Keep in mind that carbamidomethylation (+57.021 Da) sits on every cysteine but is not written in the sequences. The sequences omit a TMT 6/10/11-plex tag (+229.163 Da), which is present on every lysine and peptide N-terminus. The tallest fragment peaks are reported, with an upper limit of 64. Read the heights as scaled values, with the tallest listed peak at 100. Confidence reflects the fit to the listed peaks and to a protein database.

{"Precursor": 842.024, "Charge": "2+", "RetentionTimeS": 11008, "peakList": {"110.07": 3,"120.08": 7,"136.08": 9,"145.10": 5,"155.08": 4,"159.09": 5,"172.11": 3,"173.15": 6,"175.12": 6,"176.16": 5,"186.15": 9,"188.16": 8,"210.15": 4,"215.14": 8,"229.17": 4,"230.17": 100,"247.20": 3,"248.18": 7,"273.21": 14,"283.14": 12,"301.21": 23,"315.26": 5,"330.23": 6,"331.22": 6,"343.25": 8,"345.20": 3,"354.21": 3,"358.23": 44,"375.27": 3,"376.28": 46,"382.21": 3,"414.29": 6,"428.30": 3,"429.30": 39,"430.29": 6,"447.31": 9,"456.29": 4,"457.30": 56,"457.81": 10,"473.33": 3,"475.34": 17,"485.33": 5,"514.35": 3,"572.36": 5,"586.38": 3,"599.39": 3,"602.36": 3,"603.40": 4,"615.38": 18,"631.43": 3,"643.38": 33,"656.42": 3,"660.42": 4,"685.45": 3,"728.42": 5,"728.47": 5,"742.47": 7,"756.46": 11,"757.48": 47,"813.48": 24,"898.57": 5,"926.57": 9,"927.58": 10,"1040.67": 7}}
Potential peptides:
1) AGVWIGLPGQVK: 0.99
Explained intensity: 74% | Bond coverage: 11 of 11 | Precursor neutral mass: 1682.033 Da
Marked peaks: {"230.17": "tag ion", "457.30": "b3", "757.48": "y5", "376.28": "y1", "358.23": "b2", "429.30": "a3", "643.38": "b4", "813.48": "b6", "301.21": "b1", "615.38": "a4", "475.34": "y2", "273.21": "a1", "283.14": "internal-PGQ", "756.46": "b5", "927.58": "y7", "926.57": "b7", "1040.67": "y8", "330.23": "a2", "728.47": "a5", "159.09": "Imm-W", "898.57": "a7", "660.42": "y4", "603.40": "y3", "155.08": "internal-PG", "586.38": "y3-NH3", "382.21": "internal-PGQV"}

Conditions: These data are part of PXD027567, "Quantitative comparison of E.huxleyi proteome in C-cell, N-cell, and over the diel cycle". The sample derives from Emiliania huxleyi. Quantitative TMT proteomics of whole-cell Emiliania huxleyi proteome over a 24 hour light/dark cycle, and comparing calcifying C-cells with non-calcifying N-cells. The design samples time points across the diel cycle. For digestion, trypsin was used. Instrument and fragmentation method: Q Exactive HF, HCD.